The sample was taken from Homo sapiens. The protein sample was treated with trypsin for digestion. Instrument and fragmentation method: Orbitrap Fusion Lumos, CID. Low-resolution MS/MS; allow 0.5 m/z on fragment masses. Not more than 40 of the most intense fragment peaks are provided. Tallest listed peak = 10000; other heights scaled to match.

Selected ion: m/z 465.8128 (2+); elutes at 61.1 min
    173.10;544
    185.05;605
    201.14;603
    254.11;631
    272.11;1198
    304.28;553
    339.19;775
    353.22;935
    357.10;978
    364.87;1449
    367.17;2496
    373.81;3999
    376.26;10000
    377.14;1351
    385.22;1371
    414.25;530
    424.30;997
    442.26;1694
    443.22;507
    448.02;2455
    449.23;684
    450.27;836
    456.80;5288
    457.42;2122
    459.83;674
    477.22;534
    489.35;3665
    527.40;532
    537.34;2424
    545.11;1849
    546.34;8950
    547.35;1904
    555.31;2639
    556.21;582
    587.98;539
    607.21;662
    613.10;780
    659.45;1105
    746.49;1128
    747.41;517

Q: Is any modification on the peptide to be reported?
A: Modified: yes (a TMT 6/10/11-plex tag on K7).

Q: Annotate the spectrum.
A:
- 185.05: b(2)
- 254.11: b(3)-H2O
- 272.11: b(3)
- 364.87: y(5)-H2O++
- 367.17: b(4)-H2O
- 373.81: y(5)++
- 376.26: y(1)
- 377.14: y(1) iso1
- 385.22: b(4)
- 414.25: a(5)
- 424.30: b(5)-H2O
- 442.26: b(5)
- 443.22: b(5) iso1
- 456.80: prec-H2O++
- 489.35: y(2)
- 527.40: a(6)
- 537.34: b(6)-H2O
- 546.34: y(3)
- 547.35: y(3) iso1
- 555.31: b(6)
- 556.21: b(6) iso1
- 659.45: y(4)
- 746.49: y(5)
- 747.41: y(5) iso1

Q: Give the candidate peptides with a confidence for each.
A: {"LASLGLK[TMT6plex]": "very likely, 95%"}

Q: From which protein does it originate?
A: Serine/threonine-protein phosphatase PGAM5, mitochondrial (PGAM5, Q96HS1), residues 135 to 141; number of other genes with the same peptide: 1.

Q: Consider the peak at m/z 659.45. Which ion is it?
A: The peak at m/z 659.45 is the ion y(4), which here means the last 4 residues (LGLK), charge 1+.

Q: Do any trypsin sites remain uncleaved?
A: Missed cleavages: none.

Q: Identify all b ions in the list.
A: b2, b3, b4, b5 and b6.